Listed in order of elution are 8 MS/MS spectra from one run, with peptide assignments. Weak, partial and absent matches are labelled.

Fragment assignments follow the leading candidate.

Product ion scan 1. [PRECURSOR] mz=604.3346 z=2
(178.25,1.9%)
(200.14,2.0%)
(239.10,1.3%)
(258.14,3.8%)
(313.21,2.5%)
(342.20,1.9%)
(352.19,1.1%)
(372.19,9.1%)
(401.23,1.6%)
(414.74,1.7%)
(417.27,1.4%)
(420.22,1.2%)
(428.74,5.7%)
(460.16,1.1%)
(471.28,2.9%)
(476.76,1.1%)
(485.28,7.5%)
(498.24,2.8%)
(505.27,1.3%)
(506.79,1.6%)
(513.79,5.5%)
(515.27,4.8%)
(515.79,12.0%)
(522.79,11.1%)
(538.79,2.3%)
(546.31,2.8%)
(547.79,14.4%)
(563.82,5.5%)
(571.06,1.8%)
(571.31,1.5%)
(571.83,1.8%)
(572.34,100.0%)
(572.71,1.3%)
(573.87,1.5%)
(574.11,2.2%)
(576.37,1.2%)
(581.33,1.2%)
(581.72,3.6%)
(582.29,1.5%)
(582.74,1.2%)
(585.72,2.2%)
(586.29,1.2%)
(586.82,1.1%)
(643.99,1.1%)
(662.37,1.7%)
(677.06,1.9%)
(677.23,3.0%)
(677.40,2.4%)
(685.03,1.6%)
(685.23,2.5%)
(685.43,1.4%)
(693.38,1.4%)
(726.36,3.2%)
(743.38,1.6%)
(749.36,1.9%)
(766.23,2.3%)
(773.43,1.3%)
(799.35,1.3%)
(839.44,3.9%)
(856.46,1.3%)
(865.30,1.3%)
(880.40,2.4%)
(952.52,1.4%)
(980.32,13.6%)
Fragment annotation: -
Top candidate: no confident match
Some peaks fit a peptide that may have been co-isolated: RRSDVEILGY (2+, m/z 604.32): y2+ 239.10, b2+ 313.21, y3+ 352.19, b4+ 515.27, y6+ 693.38, b6+ 743.38, b7+ 856.46

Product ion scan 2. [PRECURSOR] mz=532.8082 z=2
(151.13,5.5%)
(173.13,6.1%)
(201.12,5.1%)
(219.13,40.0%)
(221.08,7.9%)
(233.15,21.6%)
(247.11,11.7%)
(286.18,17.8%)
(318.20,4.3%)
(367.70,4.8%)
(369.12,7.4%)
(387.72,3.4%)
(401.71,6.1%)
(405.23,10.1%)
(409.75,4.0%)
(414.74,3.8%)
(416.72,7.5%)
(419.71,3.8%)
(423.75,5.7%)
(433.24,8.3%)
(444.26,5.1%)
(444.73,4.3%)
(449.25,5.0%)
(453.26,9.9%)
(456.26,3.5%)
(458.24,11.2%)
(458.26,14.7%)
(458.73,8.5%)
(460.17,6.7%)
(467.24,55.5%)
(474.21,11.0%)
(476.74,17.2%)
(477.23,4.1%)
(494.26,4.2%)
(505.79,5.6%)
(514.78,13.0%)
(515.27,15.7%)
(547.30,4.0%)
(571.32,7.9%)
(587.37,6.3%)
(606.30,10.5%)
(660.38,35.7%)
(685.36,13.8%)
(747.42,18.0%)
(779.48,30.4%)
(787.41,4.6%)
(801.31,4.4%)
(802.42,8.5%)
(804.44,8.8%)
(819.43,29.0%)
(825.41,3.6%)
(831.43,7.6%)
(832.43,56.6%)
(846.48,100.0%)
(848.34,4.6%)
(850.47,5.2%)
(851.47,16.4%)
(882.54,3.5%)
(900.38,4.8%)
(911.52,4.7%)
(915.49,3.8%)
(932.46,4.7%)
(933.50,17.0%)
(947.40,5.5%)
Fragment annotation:
  219.13 y2+
  318.20 y3+
  405.23 y4+
  547.30 b4+
  660.38 b5+
  747.42 b6+
  846.48 b7+
  423.75 b7++
  201.12 y2-H2O+
  414.74 b7-H2O++
  458.26 b8-H2O++
Top candidate: IRNYLSVSL
Confidence: 99%
Other possibilities: none in contention
Likely also present: RVSDINFTL (2+, m/z 532.79): y2+ 233.15, b4+ 458.24, y4+ 494.26, b5+ 571.32, b6+ 685.36, b7+ 832.43

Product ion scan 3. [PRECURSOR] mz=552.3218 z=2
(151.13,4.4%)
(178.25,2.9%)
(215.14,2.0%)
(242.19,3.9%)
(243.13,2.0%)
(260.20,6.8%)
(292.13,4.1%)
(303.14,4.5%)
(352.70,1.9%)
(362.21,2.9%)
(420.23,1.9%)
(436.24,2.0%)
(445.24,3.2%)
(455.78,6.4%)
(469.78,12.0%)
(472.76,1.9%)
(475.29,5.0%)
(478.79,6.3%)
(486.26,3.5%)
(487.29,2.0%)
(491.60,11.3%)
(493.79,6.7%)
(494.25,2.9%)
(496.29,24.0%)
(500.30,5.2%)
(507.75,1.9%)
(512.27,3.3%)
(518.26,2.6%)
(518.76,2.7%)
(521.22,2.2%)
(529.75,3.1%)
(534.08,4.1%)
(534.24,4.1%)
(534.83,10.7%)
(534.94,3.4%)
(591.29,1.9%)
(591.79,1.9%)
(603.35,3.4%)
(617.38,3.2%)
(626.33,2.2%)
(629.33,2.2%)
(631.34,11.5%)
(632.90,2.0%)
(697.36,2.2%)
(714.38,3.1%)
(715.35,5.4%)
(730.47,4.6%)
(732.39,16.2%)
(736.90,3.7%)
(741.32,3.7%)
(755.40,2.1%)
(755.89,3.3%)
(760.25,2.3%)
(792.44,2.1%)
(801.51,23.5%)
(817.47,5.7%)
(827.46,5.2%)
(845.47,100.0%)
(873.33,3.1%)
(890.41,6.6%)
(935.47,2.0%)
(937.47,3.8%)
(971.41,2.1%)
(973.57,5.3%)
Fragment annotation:
  303.14 y2+
  617.38 b5+
  730.47 b6+
  801.51 b7+
  469.78 b8++
Top candidate: SRIFILAHF
Confidence: 90%
Other possibilities: none in contention

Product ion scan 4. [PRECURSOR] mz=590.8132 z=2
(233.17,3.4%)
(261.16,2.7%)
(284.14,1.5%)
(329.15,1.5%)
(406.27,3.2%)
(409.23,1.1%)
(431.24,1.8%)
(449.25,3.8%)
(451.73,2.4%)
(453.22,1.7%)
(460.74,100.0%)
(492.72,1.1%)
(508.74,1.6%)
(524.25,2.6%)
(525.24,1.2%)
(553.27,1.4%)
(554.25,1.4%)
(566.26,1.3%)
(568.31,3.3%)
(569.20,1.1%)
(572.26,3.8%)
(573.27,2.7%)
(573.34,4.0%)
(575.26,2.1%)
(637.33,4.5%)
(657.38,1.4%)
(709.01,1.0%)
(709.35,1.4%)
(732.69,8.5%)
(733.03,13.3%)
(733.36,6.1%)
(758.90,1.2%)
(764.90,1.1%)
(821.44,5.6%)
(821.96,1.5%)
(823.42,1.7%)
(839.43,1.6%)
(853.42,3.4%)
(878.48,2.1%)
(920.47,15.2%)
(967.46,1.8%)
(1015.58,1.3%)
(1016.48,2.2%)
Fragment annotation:
  524.25 y4+
  637.33 y5+
  823.42 y6+
  920.47 y7+
  460.74 y7++
  261.16 b2+
  657.38 b5+
  1015.58 b8+
  573.34 y5-CH4SO+
  451.73 y7-H2O++
  449.25 b7-NH3++
  233.17 a2+
  284.14 PW internal
Top candidate: FLPWIRTTM(ox)
Confidence: 99%
Other possibilities: none in contention

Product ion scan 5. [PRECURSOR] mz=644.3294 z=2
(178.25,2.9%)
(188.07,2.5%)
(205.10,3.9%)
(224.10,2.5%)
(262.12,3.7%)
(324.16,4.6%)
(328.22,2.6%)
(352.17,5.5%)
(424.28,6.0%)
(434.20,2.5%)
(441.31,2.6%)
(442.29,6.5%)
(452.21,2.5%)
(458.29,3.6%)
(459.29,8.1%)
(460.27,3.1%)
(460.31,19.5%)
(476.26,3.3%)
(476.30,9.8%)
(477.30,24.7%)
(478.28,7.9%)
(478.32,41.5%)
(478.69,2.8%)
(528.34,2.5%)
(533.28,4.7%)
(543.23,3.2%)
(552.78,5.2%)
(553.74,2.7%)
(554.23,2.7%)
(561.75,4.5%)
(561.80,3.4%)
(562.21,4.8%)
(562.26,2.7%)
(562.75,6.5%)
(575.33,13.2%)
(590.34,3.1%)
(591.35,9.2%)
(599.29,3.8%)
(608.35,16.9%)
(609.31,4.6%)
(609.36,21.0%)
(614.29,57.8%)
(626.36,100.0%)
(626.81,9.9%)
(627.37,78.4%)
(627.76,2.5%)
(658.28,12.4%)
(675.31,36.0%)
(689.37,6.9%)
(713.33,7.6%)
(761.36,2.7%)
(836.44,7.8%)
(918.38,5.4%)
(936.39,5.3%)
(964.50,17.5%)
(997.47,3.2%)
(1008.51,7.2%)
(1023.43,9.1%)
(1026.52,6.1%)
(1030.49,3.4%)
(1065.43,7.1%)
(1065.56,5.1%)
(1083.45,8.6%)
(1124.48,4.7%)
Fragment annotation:
  324.16 y3+
  452.21 y4+
  599.29 y5+
  713.33 y6+
  1030.49 y9+
  476.26 b4+
  575.33 b5+
  689.37 b6+
  836.44 b7+
  964.50 b8+
  1065.56 b9+
  533.28 b9++
  561.80 b10++
  205.10 y2-H2O+
  434.20 y4-H2O+
  552.78 b10-H2O++
Top candidate: TRFAVNFQTGF
Confidence: 90%
Other possibilities: none in contention

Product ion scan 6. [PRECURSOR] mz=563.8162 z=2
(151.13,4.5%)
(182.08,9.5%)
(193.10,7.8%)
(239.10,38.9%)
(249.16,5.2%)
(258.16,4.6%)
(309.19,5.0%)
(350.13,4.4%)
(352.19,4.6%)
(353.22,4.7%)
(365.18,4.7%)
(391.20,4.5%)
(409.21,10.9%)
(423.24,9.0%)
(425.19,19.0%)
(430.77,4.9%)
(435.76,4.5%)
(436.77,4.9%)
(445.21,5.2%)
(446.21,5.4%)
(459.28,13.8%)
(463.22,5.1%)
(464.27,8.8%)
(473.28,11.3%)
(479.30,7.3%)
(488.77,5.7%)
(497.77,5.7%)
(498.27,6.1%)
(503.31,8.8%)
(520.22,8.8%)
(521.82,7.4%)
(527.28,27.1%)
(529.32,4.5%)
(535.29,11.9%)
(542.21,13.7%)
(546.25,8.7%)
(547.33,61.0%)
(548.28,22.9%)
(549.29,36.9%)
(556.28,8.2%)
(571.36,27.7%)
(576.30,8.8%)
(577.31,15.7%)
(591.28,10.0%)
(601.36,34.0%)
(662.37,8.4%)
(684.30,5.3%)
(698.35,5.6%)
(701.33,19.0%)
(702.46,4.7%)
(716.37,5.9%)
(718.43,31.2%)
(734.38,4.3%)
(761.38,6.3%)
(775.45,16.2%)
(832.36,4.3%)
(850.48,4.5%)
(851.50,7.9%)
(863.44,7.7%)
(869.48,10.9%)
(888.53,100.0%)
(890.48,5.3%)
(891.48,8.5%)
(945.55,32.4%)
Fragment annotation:
  182.08 y1+
  239.10 y2+
  352.19 y3+
  409.21 y4+
  556.28 y5+
  869.48 y8+
  258.16 b2+
  571.36 b5+
  718.43 b6+
  775.45 b7+
  888.53 b8+
  945.55 b9+
  473.28 b9++
  391.20 y4-H2O+
  435.76 b8-H2O++
  464.27 b9-H2O++
Top candidate: TRISIFGLGY
Confidence: 99%
Other possibilities: none in contention

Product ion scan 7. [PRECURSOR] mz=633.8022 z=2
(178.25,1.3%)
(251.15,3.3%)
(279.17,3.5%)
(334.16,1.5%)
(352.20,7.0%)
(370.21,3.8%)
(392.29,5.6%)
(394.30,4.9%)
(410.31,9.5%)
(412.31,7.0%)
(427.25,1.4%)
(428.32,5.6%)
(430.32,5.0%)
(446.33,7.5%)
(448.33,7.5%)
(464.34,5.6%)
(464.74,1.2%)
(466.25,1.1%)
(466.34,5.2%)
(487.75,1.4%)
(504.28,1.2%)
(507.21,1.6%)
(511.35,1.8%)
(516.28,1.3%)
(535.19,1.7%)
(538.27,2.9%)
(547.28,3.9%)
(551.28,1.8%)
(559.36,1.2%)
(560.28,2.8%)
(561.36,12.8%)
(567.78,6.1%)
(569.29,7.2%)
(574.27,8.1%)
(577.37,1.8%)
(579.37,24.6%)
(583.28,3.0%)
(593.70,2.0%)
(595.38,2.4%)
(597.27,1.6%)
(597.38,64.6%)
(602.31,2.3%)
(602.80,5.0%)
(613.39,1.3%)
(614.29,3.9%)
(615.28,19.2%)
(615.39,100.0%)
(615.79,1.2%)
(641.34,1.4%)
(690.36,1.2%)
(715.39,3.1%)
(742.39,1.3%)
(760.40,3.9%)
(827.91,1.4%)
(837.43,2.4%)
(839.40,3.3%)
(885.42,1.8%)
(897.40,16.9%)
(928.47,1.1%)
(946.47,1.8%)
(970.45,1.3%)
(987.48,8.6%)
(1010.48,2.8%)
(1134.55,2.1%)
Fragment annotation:
  370.21 y3+
  760.40 y6+
  946.47 y7+
  547.28 y8++
  507.21 b3+
  897.40 b6+
  1010.48 b7+
  574.27 b8++
  352.20 y3-H2O+
  614.29 y5-H2O+
  742.39 y6-H2O+
  928.47 y7-H2O+
  464.74 y7-H2O++
  538.27 y8-H2O++
Top candidate: (ac)-MFWKFDLHT
Confidence: 90%
Other possibilities: none in contention

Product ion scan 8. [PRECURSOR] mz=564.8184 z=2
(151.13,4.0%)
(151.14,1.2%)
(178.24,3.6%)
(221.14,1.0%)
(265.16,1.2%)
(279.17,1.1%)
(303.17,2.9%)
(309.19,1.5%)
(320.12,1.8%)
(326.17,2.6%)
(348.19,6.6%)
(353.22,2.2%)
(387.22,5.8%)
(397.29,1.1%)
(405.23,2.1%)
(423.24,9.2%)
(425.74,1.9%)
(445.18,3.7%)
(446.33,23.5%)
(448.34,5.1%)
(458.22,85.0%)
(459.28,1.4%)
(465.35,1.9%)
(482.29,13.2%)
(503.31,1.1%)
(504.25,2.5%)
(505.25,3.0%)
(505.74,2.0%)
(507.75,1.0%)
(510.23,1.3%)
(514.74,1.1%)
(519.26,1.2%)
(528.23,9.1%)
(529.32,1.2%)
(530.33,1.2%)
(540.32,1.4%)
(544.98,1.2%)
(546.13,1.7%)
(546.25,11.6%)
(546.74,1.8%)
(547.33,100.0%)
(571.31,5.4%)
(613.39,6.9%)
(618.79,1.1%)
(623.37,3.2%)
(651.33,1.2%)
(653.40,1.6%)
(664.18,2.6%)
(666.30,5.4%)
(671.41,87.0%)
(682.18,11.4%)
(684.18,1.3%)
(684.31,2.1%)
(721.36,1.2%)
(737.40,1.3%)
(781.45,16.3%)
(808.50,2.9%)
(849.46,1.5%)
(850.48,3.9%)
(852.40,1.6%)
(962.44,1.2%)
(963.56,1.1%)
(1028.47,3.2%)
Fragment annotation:
  458.22 y4+
  571.31 y5+
  781.45 y7+
  348.19 b3+
  671.41 b6+
  540.32 b5-H2O+
  653.40 b6-H2O+
Top candidate: SLFPLLPQDV
Confidence: 90%
Other possibilities: none in contention

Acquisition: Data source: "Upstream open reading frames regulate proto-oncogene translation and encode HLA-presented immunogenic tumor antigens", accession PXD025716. Material from Homo sapiens was analysed. Experimental condition: material: CD34-enriched hematopoietic progenitor cells from mobilized blood; clinical group: benign (no hematological malignancy); extract: HLA class I peptides (W6/32 immunoaffinity); method: nano-LC-MS/MS, Orbitrap Fusion Lumos, CID, positive. Prep note: protease digestion skipped. The fragments were produced by CID.